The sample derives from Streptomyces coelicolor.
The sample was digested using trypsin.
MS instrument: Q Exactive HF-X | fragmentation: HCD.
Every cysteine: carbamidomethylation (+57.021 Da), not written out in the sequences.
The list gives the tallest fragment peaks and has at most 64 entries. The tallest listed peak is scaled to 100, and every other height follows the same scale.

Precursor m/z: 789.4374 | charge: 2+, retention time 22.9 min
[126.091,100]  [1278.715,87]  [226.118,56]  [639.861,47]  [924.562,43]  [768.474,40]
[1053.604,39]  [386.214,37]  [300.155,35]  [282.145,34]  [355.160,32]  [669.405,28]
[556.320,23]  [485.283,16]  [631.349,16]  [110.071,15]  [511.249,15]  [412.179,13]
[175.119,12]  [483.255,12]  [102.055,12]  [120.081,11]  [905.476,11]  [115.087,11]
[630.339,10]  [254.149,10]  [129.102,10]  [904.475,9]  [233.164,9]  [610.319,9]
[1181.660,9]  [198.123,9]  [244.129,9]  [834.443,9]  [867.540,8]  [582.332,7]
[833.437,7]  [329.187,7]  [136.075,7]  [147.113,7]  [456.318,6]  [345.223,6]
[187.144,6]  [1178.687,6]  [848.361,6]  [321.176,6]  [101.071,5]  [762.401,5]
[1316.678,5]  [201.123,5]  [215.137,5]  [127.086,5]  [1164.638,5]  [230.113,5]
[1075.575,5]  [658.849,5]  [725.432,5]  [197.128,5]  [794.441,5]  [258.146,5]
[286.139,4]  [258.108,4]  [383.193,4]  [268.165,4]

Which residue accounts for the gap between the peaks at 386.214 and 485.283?
Measured gap 99.069 versus residue mass 99.068: a match to valine (V).

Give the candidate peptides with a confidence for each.
1. EK(ac)PQEGVVLAVGPGR, confident

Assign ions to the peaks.
175.119 (y1), 386.214 (y4), 485.283 (y5), 556.320 (y6), 669.405 (y7), 768.474 (y8), 867.540 (y9), 924.562 (y10), 1053.604 (y11), 1181.660 (y12), 1278.715 (y13), 639.861 (y13^2), 300.155 (b2), 1164.638 (y12-NH3), 582.332 (y12-H2O^2), 631.349 (y13-NH3^2), 282.145 (b2-H2O), 1075.575 (b10-H2O), 102.055 (a1), 198.123 (internal PQ-CO), 226.118 (internal PQ), 230.113 (internal QE-CO), 254.149 (internal VGP), 258.108 (internal QE), 268.165 (internal K(ac)P), 286.139 (internal EGV), 355.160 (internal PQE), 511.249 (internal PQEGV), 610.319 (internal PQEGVV), 101.071 (imm Q), 126.091 (imm K(ac)-NH3)